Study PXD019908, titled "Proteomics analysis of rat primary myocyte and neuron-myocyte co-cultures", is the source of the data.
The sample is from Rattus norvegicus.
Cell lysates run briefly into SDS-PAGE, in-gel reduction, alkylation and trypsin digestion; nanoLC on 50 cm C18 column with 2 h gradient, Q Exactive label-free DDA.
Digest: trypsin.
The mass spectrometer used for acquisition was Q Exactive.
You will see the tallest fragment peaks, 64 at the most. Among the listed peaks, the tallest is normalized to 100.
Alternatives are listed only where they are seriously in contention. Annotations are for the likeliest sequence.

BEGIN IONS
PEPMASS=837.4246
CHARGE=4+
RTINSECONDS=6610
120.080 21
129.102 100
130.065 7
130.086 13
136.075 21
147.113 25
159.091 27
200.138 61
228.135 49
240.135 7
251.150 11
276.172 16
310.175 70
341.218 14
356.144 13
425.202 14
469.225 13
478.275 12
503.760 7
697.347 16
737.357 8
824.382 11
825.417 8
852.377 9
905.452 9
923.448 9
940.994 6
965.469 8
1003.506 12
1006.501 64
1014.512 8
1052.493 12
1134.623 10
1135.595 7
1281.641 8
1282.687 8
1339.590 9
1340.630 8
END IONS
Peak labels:
147.11,y1 +K
310.18,y2 +Y
425.20,y3 +D
1006.50,y8
503.76,y8(2+)
1134.62,y9 +K
228.14,b2 +NI
341.22,b3 +I
478.28,b4 +H
737.36,b7 +GSD
824.38,b8 +S
923.45,b9 +V
1052.49,b10 +E
1339.59,b13 +SAE
129.10,y1-H2O
130.09,y1-NH3
905.45,b9-H2O
200.14,a2
251.15,IH internal
276.17,FK internal
356.14,PEE internal
469.23,PEEL internal
120.08,Imm-F
136.08,Imm-Y
159.09,Imm-W
Peptide call: NIIHGSDSVESAEKEIGLWFKPEELIDYK
Posterior probability: 90%
Monoisotopic mass: 3345.6769 Da | Precursor error: -2.3 ppm | Intensity explained: 85% | Bond coverage: 13 of 28 | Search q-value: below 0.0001 | Measured neutral mass: 3345.669 Da | Residues the ladder does not order: N1-I2, G5-D7, S11-E13, K14-F20, P22-I26